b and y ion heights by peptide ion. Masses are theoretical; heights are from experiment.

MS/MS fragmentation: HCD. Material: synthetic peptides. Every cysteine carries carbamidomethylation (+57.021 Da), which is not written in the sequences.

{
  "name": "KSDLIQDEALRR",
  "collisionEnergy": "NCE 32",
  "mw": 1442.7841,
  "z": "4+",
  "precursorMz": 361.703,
  "mz_array": [175.1190, 216.1343, 222.6557, 258.1743, 322.6956, 331.1612, 331.2201, 380.2090, 444.2383, 444.2453, 500.7803, 515.3412, 557.3224, 557.3293, 644.3839],
  "intensity_array": [609, 111, 48, 277, 602, 256, 16, 387, 999, 999, 47, 28, 50, 50, 29],
  "assignment": ["y1", "b2", "y3++", "y4++", "y5++", "b3", "y2", "y6++", "y7++", "b4", "y8++", "y4", "y9++", "b5", "y5"]
}

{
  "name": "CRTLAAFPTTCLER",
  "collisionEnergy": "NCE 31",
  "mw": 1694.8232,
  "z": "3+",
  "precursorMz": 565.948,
  "mz_array": [175.1190, 301.6576, 304.1616, 337.1761, 339.6656, 410.7104, 417.2456, 418.1867, 438.7158, 459.2367, 512.2501, 531.2708, 560.2844, 577.2762, 602.3079, 673.3450, 678.3239, 779.3716, 820.4134, 876.4244, 917.4662, 1023.4928, 1094.5299],
  "intensity_array": [129, 40, 34, 63, 22, 20, 51, 12, 493, 18, 50, 51, 70, 129, 165, 999, 277, 302, 623, 746, 25, 14, 13],
  "assignment": ["y1", "b5++", "y2", "b6++", "y5++", "b7++", "y3", "b3", "y7++", "b8++", "y8++", "b4", "b10++", "y4", "b5", "b6", "y5", "y6", "b7", "y7", "b8", "y8", "y9"]
}

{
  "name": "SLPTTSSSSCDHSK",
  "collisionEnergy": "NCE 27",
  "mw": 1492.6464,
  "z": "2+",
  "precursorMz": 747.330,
  "mz_array": [147.1128, 201.1234, 234.1448, 298.1761, 371.2037, 399.2238, 486.2307, 500.2715, 548.2222, 587.3035, 598.7460, 646.2614, 647.2724, 703.8145, 733.2933, 820.3254, 907.3574, 994.3895, 1095.4371, 1196.4849, 1260.5161, 1293.5376],
  "intensity_array": [2, 20, 9, 4, 11, 4, 3, 3, 14, 2, 12, 5, 999, 11, 13, 21, 34, 48, 40, 21, 4, 56],
  "assignment": ["y1", "b2", "y2", "b3", "y3", "b4", "y4", "b5", "y10++", "b6", "y11++", "y5", "y12++", "y13++", "y6", "y7", "y8", "y9", "y10", "y11", "b12", "y12"]
}

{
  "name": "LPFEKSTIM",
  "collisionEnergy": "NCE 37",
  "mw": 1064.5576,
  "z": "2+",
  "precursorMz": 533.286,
  "mz_array": [150.0583, 211.1441, 263.1424, 308.1787, 358.2125, 364.1901, 402.2185, 428.2177, 451.2221, 476.7440, 487.2551, 579.3171, 615.3501, 702.3821, 708.3597, 803.4298, 855.4280, 916.5139, 952.4808],
  "intensity_array": [999, 303, 224, 19, 58, 15, 106, 85, 16, 658, 121, 270, 144, 63, 292, 347, 425, 34, 118],
  "assignment": ["y1", "b2", "y2", "b5++", "b3", "y3", "b7++", "y7++", "y4", "y8++", "b4", "y5", "b5", "b6", "y6", "b7", "y7", "b8", "y8"]
}

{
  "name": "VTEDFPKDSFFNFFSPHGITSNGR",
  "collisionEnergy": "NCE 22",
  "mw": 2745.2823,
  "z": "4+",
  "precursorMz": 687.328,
  "mz_array": [175.1190, 201.1234, 421.2174, 440.5546, 445.1929, 469.7438, 478.5689, 510.2376, 513.2598, 527.5917, 534.2631, 583.7719, 586.7940, 592.2613, 657.3060, 660.3282, 704.3686, 714.3275, 717.3497, 719.0167, 768.0395, 787.8618, 790.8839, 801.0427, 806.3818, 841.4275, 849.3960, 883.0786, 938.4802, 1166.5364, 1313.6049],
  "intensity_array": [14, 413, 22, 45, 38, 84, 55, 20, 125, 84, 24, 40, 371, 54, 81, 322, 24, 86, 480, 255, 102, 74, 221, 26, 236, 28, 999, 456, 50, 93, 23],
  "assignment": ["y1", "b2", "y8++", "y12+++", "b4", "y9++", "y13+++", "b9++", "y10++", "y14+++", "y5", "b10++", "y11++", "b5", "b11++", "y12++", "y7", "b12++", "y13++", "y19+++", "y20+++", "b13++", "y14++", "b21+++", "y21+++", "y8", "y22+++", "y23+++", "y9", "b10", "b11"]
}